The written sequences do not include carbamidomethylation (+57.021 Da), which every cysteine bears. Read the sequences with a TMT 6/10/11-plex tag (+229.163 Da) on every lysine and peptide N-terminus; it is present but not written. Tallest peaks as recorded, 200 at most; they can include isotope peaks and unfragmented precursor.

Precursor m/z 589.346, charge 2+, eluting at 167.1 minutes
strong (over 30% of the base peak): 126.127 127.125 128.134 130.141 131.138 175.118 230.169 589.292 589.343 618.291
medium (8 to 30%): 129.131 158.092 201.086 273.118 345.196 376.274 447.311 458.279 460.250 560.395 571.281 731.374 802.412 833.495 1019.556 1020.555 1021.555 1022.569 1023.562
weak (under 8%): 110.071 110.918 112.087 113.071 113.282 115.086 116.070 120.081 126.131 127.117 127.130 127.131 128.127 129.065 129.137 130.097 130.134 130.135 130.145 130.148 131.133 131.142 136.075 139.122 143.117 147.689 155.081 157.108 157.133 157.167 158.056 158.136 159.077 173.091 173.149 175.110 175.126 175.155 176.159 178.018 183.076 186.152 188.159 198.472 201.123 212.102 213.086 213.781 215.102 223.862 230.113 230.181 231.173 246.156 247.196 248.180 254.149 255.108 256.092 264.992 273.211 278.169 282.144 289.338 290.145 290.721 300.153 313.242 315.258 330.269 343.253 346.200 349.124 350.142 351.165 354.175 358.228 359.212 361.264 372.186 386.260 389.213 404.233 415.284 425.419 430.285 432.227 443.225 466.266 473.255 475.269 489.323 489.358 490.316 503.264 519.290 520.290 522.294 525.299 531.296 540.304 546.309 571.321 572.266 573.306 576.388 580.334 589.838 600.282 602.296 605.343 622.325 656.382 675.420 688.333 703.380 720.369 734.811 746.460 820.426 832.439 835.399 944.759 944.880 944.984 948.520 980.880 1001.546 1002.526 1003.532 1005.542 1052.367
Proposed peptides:
1. DSADIAK: 99%
Modified residues: only the fixed ones
Elemental formula: C45[13C]8H90N10[15N]2O17
Theoretical neutral mass: 1176.6756 Da
Organism: Chlamydomonas reinhardtii
Neutral mass: 1176.677 Da
Stretches of unproven order: none
Ions assigned: 126.127: tag reporter | 126.131: tag reporter | 127.125: tag reporter | 127.130: tag reporter | 127.131: tag reporter | 128.127: tag reporter | 128.134: tag reporter | 129.131: tag reporter | 129.137: tag reporter | 130.134: tag reporter | 130.135: tag reporter | 130.141: tag reporter | 130.145: tag reporter | 130.148: tag reporter | 131.133: tag reporter | 131.138: tag reporter | 131.142: tag reporter | 230.169: tag ion | 231.173: tag ion 13C | 300.153: ADI internal | 345.196: b1 | 346.200: b1 13C | 376.274: y1 | 404.233: a2 | 430.285: y2-NH3 | 432.227: b2 | 447.311: y2 | 475.269: a3 | 503.264: b3 | 560.395: y3 | 580.334: precursor-H2O++ | 589.343: precursor++ | 600.282: b4-H2O | 618.291: b4 | 675.420: y4 | 703.380: a5 | 731.374: b5 | 746.460: y5 | 802.412: b6 | 833.495: y6

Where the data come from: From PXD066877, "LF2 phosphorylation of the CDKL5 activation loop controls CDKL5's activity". The sample analysed here came from Chlamydomonas reinhardtii. Experimental condition: method: TMT 6-plex, Q Exactive Plus. The digestion used trypsin. The spectra were recorded with HCD fragmentation.